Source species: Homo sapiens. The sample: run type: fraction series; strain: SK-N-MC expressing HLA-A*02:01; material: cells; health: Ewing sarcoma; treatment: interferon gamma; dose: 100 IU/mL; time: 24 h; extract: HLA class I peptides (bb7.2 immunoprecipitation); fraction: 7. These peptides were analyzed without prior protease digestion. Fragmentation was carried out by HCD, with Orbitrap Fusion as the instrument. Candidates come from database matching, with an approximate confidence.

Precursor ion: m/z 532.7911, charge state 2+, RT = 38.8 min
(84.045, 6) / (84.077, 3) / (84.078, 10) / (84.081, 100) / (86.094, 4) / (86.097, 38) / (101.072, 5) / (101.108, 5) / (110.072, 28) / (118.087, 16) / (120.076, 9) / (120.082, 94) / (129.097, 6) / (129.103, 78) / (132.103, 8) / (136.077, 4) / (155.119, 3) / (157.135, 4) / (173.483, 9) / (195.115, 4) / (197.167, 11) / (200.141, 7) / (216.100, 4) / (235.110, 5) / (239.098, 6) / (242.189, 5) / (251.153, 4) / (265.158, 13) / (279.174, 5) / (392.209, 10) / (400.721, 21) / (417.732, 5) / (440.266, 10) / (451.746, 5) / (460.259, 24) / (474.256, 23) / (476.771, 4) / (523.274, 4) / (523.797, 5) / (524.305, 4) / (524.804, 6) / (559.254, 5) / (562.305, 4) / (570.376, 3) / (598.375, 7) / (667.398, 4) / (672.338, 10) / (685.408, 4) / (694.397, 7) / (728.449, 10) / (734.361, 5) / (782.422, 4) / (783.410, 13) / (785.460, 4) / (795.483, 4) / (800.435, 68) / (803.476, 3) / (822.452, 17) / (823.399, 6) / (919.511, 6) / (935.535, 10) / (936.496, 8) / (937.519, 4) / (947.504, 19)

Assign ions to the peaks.
| m/z | ion |
|---|---|
| 118.09 | y1 |
| 265.16 | y2 |
| 823.40 | y7 |
| 936.50 | y8 |
| 242.19 | b2 |
| 598.38 | b5 |
| 685.41 | b6 |
| 800.44 | b7 |
| 400.72 | b7^2 |
| 947.50 | b8 |
| 474.26 | b8^2 |
| 667.40 | b6-H2O |
| 782.42 | b7-H2O |
| 783.41 | b7-NH3 |
| 392.21 | b7-NH3^2 |
| 101.11 | a1 |
| 570.38 | a5 |
| 919.51 | a8 |
| 84.05 | E-H2O immonium |
| 84.08 | K-NH3 immonium |
| 86.10 | L/I immonium |
| 120.08 | F immonium |

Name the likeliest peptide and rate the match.
KLRAESDFV (prob. 0.99)

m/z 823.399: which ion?
Assignment for m/z 823.399: y7, i.e. the last 7 residues (RAESDFV), charge 1+.

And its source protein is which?
Ribosomal RNA processing protein 1 homolog B (RRP1B, Q14684), residues 635 to 643.